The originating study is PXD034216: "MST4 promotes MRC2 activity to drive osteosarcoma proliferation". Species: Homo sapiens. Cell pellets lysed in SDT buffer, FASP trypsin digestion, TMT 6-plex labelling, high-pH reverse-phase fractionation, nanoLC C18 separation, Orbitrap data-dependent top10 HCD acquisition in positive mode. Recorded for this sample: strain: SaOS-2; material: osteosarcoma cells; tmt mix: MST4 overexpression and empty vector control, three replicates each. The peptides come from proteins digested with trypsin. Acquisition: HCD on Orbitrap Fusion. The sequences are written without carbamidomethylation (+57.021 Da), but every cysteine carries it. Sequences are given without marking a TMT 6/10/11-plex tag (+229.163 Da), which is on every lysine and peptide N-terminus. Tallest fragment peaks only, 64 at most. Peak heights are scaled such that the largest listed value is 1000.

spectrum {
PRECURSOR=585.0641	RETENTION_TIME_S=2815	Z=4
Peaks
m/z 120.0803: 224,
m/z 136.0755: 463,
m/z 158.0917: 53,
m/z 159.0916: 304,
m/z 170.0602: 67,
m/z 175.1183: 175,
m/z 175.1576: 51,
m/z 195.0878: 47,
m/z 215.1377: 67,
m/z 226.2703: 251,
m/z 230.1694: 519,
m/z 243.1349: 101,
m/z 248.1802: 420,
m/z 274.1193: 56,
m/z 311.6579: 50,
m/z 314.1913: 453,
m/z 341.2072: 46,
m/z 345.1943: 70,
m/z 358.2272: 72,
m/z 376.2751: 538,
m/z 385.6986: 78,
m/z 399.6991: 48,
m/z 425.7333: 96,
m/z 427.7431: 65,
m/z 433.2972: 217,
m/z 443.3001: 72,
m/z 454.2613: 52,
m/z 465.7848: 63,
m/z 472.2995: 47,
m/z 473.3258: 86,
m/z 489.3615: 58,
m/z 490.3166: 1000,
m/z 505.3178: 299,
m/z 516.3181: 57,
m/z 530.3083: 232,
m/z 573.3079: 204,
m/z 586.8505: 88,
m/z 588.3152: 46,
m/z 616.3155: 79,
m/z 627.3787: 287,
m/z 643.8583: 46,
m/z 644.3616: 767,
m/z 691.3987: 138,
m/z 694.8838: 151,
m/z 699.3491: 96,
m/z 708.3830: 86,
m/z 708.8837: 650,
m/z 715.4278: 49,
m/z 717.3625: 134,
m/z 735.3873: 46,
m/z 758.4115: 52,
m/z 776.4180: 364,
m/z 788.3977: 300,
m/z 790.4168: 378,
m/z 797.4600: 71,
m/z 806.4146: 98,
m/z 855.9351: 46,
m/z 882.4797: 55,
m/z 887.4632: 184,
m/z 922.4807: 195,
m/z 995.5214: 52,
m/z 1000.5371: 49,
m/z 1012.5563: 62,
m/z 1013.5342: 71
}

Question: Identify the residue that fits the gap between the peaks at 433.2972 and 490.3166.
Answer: Spacing 57.0194 -> glycine (G), residue mass 57.0215.

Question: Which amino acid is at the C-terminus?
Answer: Lysine, written K.

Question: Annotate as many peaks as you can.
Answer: y1 at 376.2751, y2 at 433.2972, y3 at 490.3166, y4 at 627.3787, y4++ at 314.1913, y5 at 758.4115, b1 at 345.1943, b3 at 573.3079, b4++ at 465.7848, b5++ at 530.3083, b6++ at 586.8505, b7++ at 644.3616, b8++ at 708.8837, b9++ at 790.4168, b10++ at 855.9351, int. HG at 195.0878, int. EL-CO at 215.1377, int. EL at 243.1349, Imm-Y at 136.0755, intact tag at 230.1694

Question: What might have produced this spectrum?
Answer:
  DLDKELDEYMHGGK: 99%

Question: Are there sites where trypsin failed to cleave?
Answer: The enzyme failed to cut after K4, giving a count of 1.